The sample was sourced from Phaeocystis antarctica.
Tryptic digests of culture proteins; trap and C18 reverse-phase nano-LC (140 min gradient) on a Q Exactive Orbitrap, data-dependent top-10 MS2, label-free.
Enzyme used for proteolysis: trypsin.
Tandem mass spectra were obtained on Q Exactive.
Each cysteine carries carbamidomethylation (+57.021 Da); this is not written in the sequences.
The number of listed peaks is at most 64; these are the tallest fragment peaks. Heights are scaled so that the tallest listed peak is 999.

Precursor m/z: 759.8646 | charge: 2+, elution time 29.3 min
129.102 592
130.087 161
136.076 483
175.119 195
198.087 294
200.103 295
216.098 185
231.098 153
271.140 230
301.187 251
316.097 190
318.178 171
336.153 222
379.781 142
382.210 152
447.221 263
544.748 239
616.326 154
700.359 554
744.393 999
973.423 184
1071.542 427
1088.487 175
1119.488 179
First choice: GTGLANTCPTVEGGGK (0.90)
PTMs: only the fixed ones | Error: +0.2 ppm | Matched intensity: 41% | Protein match: Uncharacterized protein (PANT1444_LOCUS10839, A0A7S0EMT2) | Protein positions: 91-106 | Observed mass: 1517.715 Da
Annotation: 318.178 -> y(4), 447.221 -> y(5), 744.393 -> y(8), 216.098 -> b(3), 129.102 -> y(1)-H2O, 130.087 -> y(1)-NH3, 198.087 -> b(3)-H2O, 382.210 -> b(5)-H2O